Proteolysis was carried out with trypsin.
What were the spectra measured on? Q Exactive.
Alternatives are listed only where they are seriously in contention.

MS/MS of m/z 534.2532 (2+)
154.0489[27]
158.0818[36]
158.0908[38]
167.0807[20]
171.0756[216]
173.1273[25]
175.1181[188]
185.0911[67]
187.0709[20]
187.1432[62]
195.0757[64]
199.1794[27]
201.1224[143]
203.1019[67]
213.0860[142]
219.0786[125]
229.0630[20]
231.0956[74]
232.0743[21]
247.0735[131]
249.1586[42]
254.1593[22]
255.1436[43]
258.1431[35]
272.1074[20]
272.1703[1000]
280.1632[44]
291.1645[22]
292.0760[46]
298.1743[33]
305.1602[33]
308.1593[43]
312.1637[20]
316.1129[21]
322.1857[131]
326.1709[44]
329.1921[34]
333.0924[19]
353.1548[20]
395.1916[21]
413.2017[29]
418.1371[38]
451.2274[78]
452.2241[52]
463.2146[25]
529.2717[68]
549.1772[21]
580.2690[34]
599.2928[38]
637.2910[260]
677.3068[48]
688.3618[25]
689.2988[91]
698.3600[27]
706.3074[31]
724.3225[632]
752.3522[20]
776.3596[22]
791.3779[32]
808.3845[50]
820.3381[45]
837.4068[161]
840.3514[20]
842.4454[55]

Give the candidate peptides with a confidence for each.
ETISGEEFR - 99%

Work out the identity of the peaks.
  724.3225 y6
  637.2910 y5
  175.1181 y1
  837.4068 y7
  213.0860 b2-H2O
  322.1857 y2
  451.2274 y3
  231.0956 b2
  203.1019 a2
  326.1709 b3-H2O
  158.0908 y1-NH3
  258.1431 ISG internal
  580.2690 y4
  305.1602 y2-NH3
  706.3074 y6-H2O
  413.2017 b4-H2O
  316.1129 GEE internal